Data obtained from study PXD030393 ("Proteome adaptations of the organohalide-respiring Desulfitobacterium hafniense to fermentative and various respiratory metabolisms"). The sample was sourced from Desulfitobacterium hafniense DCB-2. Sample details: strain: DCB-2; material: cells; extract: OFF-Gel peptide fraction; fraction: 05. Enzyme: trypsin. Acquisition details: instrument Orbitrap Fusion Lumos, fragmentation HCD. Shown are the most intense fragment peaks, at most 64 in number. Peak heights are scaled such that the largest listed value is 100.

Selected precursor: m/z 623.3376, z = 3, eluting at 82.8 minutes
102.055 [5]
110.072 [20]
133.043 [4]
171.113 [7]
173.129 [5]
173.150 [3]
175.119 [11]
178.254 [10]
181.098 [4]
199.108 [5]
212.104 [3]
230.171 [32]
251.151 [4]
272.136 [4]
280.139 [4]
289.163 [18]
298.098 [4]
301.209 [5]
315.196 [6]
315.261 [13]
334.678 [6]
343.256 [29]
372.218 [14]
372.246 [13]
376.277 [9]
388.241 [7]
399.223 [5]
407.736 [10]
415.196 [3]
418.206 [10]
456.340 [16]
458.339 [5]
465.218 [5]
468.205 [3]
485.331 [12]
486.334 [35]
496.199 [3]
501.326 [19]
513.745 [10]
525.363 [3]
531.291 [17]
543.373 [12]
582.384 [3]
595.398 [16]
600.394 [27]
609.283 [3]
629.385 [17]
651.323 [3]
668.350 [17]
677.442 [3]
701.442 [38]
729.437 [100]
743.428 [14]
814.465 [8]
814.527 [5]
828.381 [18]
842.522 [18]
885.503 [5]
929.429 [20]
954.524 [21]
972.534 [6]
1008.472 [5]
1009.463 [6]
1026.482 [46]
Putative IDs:
1) [+229.1629]-LLSGEIPTC[+57.0215]HLENR: 99%
Modified residues: a TMT 6/10/11-plex tag on the N-terminus and carbamidomethylation on C9; Chemical formula: C77[13C]4H135N22[15N]O25S; Mass error: +4.5 ppm; Intensity explained: 68%; Bond coverage: 13 of 13; Species: Desulfitobacterium hafniense; Residues whose order the peaks leave open: none
Interpreted peaks: 102.06: imm E | 110.07: imm H | 133.04: imm C(cam) | 171.11: int. PT-CO | 175.12: y1 | 181.10: int. PT-H2O | 199.11: int. PT | 230.17: cleaved tag | 251.15: int. HL | 272.14: y2-NH3 | 289.16: y2 | 298.10: int. C[+57.0215]H | 315.26: a1 | 334.68: y5^2 | 343.26: b1 | 418.21: y3 | 456.34: b2 | 465.22: y7^2 | 496.20: int. PTC[+57.0215]H | 513.75: y8^2 | 525.36: b3-H2O | 531.29: y4 | 543.37: b3 | 582.38: b4-H2O | 600.39: b4 | 609.28: int. PTC[+57.0215]HL | 651.32: y5-NH3 | 668.35: y5 | 701.44: a5 | 729.44: b5 | 814.53: a6 | 828.38: y6 | 842.52: b6 | 929.43: y7 | 1008.47: y8-H2O | 1009.46: y8-NH3 | 1026.48: y8